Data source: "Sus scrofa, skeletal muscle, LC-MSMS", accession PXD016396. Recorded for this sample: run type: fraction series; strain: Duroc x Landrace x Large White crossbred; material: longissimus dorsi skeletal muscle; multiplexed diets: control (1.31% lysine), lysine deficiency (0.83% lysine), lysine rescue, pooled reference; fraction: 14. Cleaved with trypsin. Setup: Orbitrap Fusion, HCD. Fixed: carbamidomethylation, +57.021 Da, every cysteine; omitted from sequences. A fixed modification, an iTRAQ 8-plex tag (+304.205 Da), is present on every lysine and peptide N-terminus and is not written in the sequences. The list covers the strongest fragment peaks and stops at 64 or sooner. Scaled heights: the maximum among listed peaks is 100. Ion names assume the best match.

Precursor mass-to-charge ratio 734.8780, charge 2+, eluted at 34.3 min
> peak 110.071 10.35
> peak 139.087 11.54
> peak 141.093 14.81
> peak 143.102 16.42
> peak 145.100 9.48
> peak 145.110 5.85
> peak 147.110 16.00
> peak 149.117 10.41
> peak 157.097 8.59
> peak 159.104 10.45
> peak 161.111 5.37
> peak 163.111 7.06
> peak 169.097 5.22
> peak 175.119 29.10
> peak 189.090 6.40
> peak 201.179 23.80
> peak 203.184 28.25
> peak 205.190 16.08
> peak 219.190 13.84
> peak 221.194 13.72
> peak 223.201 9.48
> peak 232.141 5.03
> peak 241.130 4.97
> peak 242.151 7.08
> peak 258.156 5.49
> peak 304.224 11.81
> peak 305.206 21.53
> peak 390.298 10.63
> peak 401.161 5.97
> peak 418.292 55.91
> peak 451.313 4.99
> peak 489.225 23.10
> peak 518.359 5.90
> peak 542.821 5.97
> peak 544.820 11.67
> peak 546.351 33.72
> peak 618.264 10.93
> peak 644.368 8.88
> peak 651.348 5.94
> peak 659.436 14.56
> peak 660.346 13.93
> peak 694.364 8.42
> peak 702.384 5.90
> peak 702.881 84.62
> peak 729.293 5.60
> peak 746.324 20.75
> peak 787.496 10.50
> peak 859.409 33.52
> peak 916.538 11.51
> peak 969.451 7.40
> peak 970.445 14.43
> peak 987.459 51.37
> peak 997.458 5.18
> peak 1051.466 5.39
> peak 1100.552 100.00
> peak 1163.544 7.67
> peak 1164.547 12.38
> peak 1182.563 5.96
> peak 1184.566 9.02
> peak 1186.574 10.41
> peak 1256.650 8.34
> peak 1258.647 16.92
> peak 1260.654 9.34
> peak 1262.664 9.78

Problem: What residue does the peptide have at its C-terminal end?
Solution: The residue is arginine (R).

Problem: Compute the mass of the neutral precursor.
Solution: In daltons, 1467.741, from (m/z − 1.00728) × 2.

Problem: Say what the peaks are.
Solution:
- 175.119: y(1)
- 1051.466: y(8)
- 418.292: b(1)
- 546.351: b(2)
- 659.436: b(3)
- 787.496: b(4)
- 916.538: b(5)
- 258.156: y(2)-CH4SO
- 489.225: y(4)-CH4SO
- 618.264: y(5)-CH4SO
- 746.324: y(6)-CH4SO
- 859.409: y(7)-CH4SO
- 987.459: y(8)-CH4SO
- 390.298: a(1)
- 518.359: a(2)
- 702.881: precursor-CH4SO²⁺

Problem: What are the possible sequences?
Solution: LQLQEACM[+15.9949]R
P(correct): 99%

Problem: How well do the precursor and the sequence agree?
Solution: The calculated m/z equals 734.8813; accordingly, the error equals -4.5 ppm.